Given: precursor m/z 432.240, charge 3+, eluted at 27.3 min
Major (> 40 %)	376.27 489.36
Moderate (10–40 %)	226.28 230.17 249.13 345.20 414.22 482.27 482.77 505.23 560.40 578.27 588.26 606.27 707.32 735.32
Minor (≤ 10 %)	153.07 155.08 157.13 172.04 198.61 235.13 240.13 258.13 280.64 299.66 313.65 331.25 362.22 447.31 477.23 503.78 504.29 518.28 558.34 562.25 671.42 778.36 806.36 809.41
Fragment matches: 230.17 is tag ion, 345.20 is b1, 376.27 is y1, 477.23 is a2, 489.36 is y2, 505.23 is b2, 560.40 is y3, 578.27 is a3, 588.26 is b3-H2O, 606.27 is b3, 671.42 is y4-H2O, 707.32 is a4, 735.32 is b4, 778.36 is a5, 806.36 is b5
Rank 1: (tmt)-DC(cam)TEALK(tmt)
Certainty: 99%
Also possible: -
Elemental formula: C49[13C]8H97N11[15N]2O18S; Theoretical neutral mass: 1293.7004 Da; Matched intensity: 65%; Bonds covered: 6 of 6; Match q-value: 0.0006; Source protein: Mitochondrial import receptor subunit TOM34 (TOMM34, Q15785); Residues: 249-255; Protein's organism: Homo sapiens

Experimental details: Sample from Homo sapiens. Recorded for this sample: strain: SaOS-2; material: osteosarcoma cells; tmt mix: MST4 overexpression and empty vector control, three replicates each. Peptides were produced with trypsin as the protease. Instrument used: Orbitrap Fusion. Fragmentation used: HCD.